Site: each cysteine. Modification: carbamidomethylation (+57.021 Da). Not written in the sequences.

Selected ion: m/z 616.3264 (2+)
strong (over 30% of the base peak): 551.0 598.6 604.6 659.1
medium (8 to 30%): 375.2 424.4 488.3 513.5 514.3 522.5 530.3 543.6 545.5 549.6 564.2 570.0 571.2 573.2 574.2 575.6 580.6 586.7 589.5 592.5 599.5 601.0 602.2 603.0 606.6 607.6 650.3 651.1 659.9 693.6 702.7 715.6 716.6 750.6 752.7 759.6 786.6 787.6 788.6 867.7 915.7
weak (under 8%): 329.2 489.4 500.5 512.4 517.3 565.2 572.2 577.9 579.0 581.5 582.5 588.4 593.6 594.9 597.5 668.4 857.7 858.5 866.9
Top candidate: MGQEAVKLAER
Probability: 99%
Modified residues: none
Calculated monoisotopic mass: 1230.6391 Da
Mass error: -0.7 ppm
Explained intensity: 23%
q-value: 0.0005
Protein's organism: Bacillus subtilis
Order not shown by the fragments: V6-K7, A9-R11
Peak labels: 375.2 -> y3; 488.3 -> y4; 489.4 -> y4 M+1; 517.3 -> b5; 522.5 -> y9^2+; 551.0 -> y10^2+; 588.4 -> a6; 607.6 -> p-H2O^2+; 715.6 -> y6; 716.6 -> y6 M+1; 786.6 -> y7; 787.6 -> y7 M+1; 857.7 -> b8; 915.7 -> y8

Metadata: Organism(s): Bacillus subtilis subsp. subtilis str. 168. Sample conditions: strain: 168 trp+; material: cells (intracellular proteins); extract: Arg-C digest; method: LTQ Orbitrap Elite, CID. Method used for fragmentation: CID. Low-resolution MS/MS; allow 0.5 m/z on fragment masses.